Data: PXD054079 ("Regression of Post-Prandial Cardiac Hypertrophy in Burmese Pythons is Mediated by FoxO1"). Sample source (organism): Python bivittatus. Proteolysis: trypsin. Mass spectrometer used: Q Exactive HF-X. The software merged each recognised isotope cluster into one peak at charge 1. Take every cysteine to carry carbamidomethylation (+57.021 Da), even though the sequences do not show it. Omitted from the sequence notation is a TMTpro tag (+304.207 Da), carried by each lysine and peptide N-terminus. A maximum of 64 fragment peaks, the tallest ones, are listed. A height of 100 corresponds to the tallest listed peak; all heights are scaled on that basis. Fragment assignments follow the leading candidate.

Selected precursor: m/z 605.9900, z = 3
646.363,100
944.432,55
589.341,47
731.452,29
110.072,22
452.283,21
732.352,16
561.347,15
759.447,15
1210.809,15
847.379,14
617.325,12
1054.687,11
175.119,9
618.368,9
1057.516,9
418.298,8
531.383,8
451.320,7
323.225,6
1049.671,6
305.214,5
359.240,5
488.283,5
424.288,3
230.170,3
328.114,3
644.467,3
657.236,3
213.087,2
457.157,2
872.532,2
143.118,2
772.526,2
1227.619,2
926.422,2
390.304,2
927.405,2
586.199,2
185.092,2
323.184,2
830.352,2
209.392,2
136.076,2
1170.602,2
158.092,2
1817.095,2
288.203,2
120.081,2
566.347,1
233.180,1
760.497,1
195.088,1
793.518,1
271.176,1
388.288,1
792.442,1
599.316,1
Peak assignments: 110.07 [imm H], 120.08 [imm F], 158.09 [y1-NH3], 175.12 [y1], 185.09 [internal PD-CO], 195.09 [internal HG], 213.09 [internal PD], 271.18 [y2-NH3], 288.20 [y2], 305.21 [cleaved tag], 328.11 [internal PDD], 359.24 [y3], 424.29 [a1], 452.28 [b1], 457.16 [internal PDDE], 488.28 [y4], 561.35 [a2], 586.20 [internal PDDEE], 589.34 [b2], 599.32 [y5-H2O], 617.33 [y5], 618.37 [a3], 646.36 [b3], 657.24 [internal PDDEEA], 731.45 [a4], 732.35 [y6], 759.45 [b4], 830.35 [y7-NH3], 847.38 [y7], 872.53 [b5], 926.42 [y8-H2O], 927.41 [y8-NH3], 944.43 [y8], 1057.52 [y9], 1170.60 [y10], 1227.62 [y11]
Top hit: FHGILPDDEEALR (confidence 99%)
Modified residues: only the fixed ones; Elemental formula: C75[13C]7H127N19[15N]2O25; Calculated monoisotopic mass: 1814.9488 Da; Mass error: -0.3 ppm; Bonds covered: 12 of 12; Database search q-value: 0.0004; Source protein: Dystonin (DST, A0A9F5N2J8); Protein positions: 5041-5053; Observed mass: 1814.948 Da; Stretches of unproven order: none